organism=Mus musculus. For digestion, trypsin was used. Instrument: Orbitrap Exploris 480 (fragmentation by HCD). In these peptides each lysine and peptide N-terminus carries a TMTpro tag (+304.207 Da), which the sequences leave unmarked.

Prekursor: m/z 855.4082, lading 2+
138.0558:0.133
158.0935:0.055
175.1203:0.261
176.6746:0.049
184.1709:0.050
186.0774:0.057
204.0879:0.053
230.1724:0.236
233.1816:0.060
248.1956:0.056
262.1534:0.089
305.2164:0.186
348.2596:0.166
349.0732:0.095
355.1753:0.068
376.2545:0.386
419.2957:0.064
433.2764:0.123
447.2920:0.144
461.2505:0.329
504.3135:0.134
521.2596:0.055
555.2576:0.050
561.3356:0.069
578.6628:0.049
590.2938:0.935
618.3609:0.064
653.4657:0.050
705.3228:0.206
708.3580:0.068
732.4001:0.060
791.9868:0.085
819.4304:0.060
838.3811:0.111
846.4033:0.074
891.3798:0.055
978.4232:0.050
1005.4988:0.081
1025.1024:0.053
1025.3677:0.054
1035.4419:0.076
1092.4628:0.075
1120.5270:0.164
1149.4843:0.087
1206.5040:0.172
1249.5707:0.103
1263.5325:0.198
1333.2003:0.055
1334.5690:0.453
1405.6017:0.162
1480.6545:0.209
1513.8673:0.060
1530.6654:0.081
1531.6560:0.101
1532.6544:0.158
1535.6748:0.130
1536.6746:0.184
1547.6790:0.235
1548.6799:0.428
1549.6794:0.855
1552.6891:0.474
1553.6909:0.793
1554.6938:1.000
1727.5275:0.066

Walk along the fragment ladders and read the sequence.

The precursor at m/z 855.4082, charge 2+, has a neutral mass of 1708.802 Da.

y ions: C-terminus first, starting mass water plus a proton (19.018):
y1 175.1203: +156.1025 = R
y2 262.1534: +87.0331 = S
y4 461.2505: +199.0971 = maybe A + Q; order not shown
y5 590.2938: +129.0433 = E
y6 705.3228: +115.0290 = D
y8 891.3798: +186.0570 = maybe A + D, or E + G; order not shown
y9 978.4232: +87.0434 = S
y10 1035.4419: +57.0187 = G
y11 1092.4628: +57.0209 = G
y12 1149.4843: +57.0215 = G
y13 1206.5040: +57.0197 = G
y14 1263.5325: +57.0285 = G
y15 1334.5690: +71.0365 = A
Subtract the last y ion from the whole peptide (MH+): 375.24 = A with the terminal +304.21

The b series is read from the N-terminus and starts from a proton (1.007):
b1 376.2545: +375.2472 = A with the terminal +304.21
b2 447.2920: +71.0375 = A
b3 504.3135: +57.0215 = G
b4 561.3356: +57.0221 = G
b5 618.3609: +57.0253 = G
b? 732.4001: +114.0392 = maybe N, or G + G
b? 819.4304: +87.0303 = S
b? 1005.4988: +186.0684 = maybe W, or A + D, or E + G; order not shown
b? 1120.5270: +115.0282 = D
b? 1249.5707: +129.0437 = E

Reading, N- to C-terminus: AAGGGGGS[186.0684]DE[199.0971]SR (unresolved stretches are given as masses).

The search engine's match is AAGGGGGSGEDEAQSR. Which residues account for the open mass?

The gap of 186.0684 is GE, calculated 186.064.
The gap of 199.0971 is AQ, calculated 199.096.
Whole peptide: calculated 1708.794 Da, measured 1708.802.

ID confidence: high
Peak assignments:
y1-NH3 158.0935
y1 175.1203
y2 262.1534
tag ion 305.2164
a1 348.2596
b1 376.2545
a2 419.2957
b2 447.2920
y4 461.2505
b3 504.3135
b4 561.3356
y5 590.2938
b5 618.3609
y6 705.3228
b7 732.4001
b8 819.4304
precursor-H2O²⁺ 846.4033
y8 891.3798
y9 978.4232
b10 1005.4988
y10 1035.4419
y11 1092.4628
b11 1120.5270
y12 1149.4843
y13 1206.5040
b12 1249.5707
y14 1263.5325
y15 1334.5690